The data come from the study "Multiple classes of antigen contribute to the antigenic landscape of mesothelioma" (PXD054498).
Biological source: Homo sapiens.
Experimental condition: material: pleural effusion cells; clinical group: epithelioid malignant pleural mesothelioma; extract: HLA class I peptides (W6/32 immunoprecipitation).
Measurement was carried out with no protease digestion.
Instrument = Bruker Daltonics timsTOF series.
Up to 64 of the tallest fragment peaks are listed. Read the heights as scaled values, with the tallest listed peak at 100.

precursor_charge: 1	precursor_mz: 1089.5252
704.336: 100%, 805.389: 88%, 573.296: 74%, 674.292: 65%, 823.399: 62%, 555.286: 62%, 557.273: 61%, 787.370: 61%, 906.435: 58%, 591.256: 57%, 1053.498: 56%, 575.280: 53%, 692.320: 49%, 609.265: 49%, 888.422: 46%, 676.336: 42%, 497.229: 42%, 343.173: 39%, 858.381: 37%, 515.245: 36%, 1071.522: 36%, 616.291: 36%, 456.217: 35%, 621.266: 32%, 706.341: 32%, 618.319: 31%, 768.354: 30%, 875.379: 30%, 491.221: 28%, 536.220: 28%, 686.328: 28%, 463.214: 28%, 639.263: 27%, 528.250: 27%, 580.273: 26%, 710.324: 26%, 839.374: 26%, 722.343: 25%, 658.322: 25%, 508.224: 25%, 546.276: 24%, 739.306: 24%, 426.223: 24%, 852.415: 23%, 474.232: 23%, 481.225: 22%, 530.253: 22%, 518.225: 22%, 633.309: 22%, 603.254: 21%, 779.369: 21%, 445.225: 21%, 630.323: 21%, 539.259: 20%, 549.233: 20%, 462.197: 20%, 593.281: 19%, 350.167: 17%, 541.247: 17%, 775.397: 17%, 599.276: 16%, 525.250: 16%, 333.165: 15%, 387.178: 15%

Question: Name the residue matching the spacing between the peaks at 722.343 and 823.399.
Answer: Difference 101.056, in line with threonine (T) (residue mass 101.048).

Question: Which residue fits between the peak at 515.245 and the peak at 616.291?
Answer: With a residue mass of 101.048, threonine (T) matches the gap of 101.046.

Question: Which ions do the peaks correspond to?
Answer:
515.245: y4
616.291: y5
875.379: y8
474.232: b5
575.280: b6
722.343: b7
823.399: b8
350.167: y3-H2O
497.229: y4-H2O
456.217: b5-H2O
557.273: b6-H2O
704.336: b7-H2O
805.389: b8-H2O
906.435: b9-H2O

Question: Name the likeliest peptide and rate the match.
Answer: TIAGMTFTTF
Probability: 0.99

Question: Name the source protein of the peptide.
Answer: Small COPII coat GTPase SAR1A (SAR1A, Q9NR31), residues 65 to 74 (shared; other genes: 1).